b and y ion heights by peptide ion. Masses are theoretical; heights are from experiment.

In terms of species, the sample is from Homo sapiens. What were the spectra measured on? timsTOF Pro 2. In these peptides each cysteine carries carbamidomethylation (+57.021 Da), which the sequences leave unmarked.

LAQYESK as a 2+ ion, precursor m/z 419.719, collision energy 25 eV
234.145  0.669 "y2"
363.187  1.000 "y3"
476.250  0.926 "b4"
526.251  0.636 "y4"
654.309  0.562 "y5"
725.346  0.628 "y6"

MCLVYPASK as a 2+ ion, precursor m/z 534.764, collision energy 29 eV
292.078  1.000 "b2"
402.235  0.361 "y4"
565.298  0.744 "y5"
664.366  0.714 "y6"
667.294  0.737 "b5"
777.451  0.542 "y7"
937.481  0.564 "y8"

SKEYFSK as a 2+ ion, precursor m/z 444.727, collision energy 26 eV
234.145  0.723 "y2"
345.177  0.696 "b3"
381.213  0.196 "y3"
508.240  0.669 "b4"
544.277  1.000 "y4"
655.309  0.571 "b5"
673.319  0.554 "y5"
801.414  0.581 "y6"

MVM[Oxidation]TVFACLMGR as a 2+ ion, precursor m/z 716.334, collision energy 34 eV
363.181  1.000 "y3"
378.152  0.962 "b3"
476.265  0.878 "y4"
479.199  0.448 "b4"
578.268  1.000 "b5"
636.296  0.421 "y5"
707.333  0.748 "y6"
854.401  0.691 "y7"
953.470  0.981 "y8"
956.404  0.776 "b8"
1054.517  0.439 "y9"
1201.553  0.280 "y10"

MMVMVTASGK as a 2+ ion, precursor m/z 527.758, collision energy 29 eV
263.088  0.175 "b2"
291.166  0.280 "y3"
362.157  0.320 "b3"
362.203  0.360 "y4"
463.251  0.385 "y5"
562.320  0.515 "y6"
693.360  1.000 "y7"
792.428  0.915 "y8"
923.469  0.525 "y9"

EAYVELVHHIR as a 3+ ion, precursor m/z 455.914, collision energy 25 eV
452.262  1.000 "y7++"
501.796  0.838 "y8++"
661.389  0.242 "y5"
774.473  0.541 "y6"
903.516  0.366 "y7"

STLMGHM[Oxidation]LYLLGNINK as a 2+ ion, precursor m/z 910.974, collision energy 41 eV
545.304  0.452 "y5"
627.292  0.881 "b6"
658.388  0.643 "y6"
771.472  0.714 "y7"
774.327  0.786 "b7"
934.536  1.000 "y8"
1047.620  0.762 "y9"
1050.475  0.298 "b9"
1163.559  0.369 "b10"

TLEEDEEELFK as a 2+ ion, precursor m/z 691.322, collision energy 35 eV
294.181  0.243 "y2"
344.182  0.926 "b3"
407.265  0.535 "y3"
473.224  0.520 "b4"
536.308  0.441 "y4"
588.251  0.495 "b5"
665.350  0.327 "y5"
846.336  0.594 "b7"
909.420  1.000 "y7"
975.379  0.312 "b8"
1038.463  0.213 "y8"
1167.505  0.896 "y9"
1280.589  0.183 "y10"